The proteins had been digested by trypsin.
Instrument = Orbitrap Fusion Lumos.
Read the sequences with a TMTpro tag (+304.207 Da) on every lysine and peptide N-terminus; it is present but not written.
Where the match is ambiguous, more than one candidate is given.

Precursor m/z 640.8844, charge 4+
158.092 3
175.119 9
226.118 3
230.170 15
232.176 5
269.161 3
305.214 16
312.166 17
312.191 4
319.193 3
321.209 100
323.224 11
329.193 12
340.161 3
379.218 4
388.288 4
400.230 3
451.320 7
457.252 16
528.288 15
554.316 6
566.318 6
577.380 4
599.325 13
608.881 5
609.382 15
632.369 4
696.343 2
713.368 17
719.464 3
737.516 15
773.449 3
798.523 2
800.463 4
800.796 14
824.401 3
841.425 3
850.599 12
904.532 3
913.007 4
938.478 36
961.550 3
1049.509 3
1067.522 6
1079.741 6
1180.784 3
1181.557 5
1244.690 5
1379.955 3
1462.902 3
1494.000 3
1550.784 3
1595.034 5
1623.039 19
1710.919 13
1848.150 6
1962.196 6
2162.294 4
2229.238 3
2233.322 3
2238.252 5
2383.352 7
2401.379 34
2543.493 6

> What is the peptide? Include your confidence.
KLPKNEPQNAAGAPGR (confident, 99%)

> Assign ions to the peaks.
175.119 is y1; 329.193 is y3; 400.230 is y4; 457.252 is y5; 528.288 is y6; 599.325 is y7; 713.368 is y8; 841.425 is y9; 938.478 is y10; 1067.522 is y11; 1181.557 is y12; 1710.919 is y14; 737.516 is b1; 850.599 is b2; 1379.955 is b4; 1494.000 is b5; 1623.039 is b6; 1848.150 is b8; 1962.196 is b9; 158.092 is y1-NH3; 312.166 is y3-NH3; 696.343 is y8-NH3; 824.401 is y9-NH3; 1049.509 is y11-H2O; 1595.034 is a6; 226.118 is int PQ; 340.161 is int PQN; 773.449 is int PKNE; 305.214 is tag ion